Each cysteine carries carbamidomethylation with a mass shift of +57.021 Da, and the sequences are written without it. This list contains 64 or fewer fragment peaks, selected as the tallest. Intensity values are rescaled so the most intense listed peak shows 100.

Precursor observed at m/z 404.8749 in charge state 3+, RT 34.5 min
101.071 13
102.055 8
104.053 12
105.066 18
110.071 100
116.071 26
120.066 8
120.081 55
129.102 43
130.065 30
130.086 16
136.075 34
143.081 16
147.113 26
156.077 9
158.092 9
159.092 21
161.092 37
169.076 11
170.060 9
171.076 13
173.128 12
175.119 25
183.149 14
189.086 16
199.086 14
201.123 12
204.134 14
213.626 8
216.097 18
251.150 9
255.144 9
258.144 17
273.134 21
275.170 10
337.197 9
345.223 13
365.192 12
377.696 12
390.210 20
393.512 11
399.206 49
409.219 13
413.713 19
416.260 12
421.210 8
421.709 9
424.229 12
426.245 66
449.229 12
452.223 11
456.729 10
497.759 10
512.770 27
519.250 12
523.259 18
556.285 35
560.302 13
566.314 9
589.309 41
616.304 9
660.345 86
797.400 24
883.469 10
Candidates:
1. TSGGLHAYPGPR (99%)
Formula: C53H81N17O16
Theoretical neutral mass: 1211.6047 Da
Mass error: -1.5 ppm
Explained intensity: 47%
From protein: Activity-regulated cytoskeleton-associated protein (ARC, Q7LC44)
Location: 7-18
Order not shown by the fragments: G3-L5, P9-P11
Annotated peaks: 110.07 = H immonium | 136.08 = Y immonium | 158.09 = y1-NH3 | 161.09 = a2 | 171.08 = b2-H2O | 175.12 = y1 | 189.09 = b2 | 213.63 = y4++ | 251.15 = internal-LH | 255.14 = y2-NH3 | 365.19 = internal-GGLH | 399.21 = y7++ | 409.22 = y4-NH3 | 426.25 = y4 | 512.77 = y10++ | 556.29 = y11++ | 589.31 = y5 | 660.35 = y6 | 797.40 = y7

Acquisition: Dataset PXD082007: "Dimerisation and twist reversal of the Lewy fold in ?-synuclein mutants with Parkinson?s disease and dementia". Sample source (organism): Homo sapiens. The sample: material: brain; extract: sarkosyl-insoluble fraction; clinical group: Parkinson's disease; method: label-free LC-MS/MS, Q Exactive Plus. Proteolysis: trypsin. Fragmentation technique: HCD.